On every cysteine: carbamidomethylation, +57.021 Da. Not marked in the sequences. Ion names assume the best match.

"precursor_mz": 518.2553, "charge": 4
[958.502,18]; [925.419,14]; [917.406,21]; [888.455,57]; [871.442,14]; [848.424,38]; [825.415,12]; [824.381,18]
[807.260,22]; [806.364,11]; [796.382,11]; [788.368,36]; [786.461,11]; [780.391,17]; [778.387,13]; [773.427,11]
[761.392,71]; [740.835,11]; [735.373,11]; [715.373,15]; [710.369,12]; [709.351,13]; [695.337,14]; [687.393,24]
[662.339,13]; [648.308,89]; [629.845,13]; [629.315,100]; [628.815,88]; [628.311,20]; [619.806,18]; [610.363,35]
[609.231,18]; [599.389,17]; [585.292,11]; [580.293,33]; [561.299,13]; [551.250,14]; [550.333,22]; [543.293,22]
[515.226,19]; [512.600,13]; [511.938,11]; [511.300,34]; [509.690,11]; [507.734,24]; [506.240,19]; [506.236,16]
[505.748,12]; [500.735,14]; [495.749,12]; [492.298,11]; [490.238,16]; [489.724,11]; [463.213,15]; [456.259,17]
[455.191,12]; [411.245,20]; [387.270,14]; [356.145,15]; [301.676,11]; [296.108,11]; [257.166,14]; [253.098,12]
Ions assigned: 511.300 = y4, 561.299 = y14+++, 610.363 = y5, 773.427 = y6, 871.442 = y7-NH3, 888.455 = y7
Likeliest peptide: SAETDHLLDTVDYVHLNK [90%]
Formula: C90H140N24O32 | Precursor error: -7.0 ppm | Bond coverage: 5 of 17 | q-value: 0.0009 | Precursor neutral mass: 2068.992 Da | Residues the ladder does not order: S1-T4, D5-V11, H15-K18

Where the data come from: Source organism: Flavobacterium sp. F52. Recorded for this sample: strain: DSM2064 (UW101); material: whole cells; medium: minimal A medium with xyloglucan. Proteolytic enzyme: trypsin. Analysis was carried out on Orbitrap Fusion.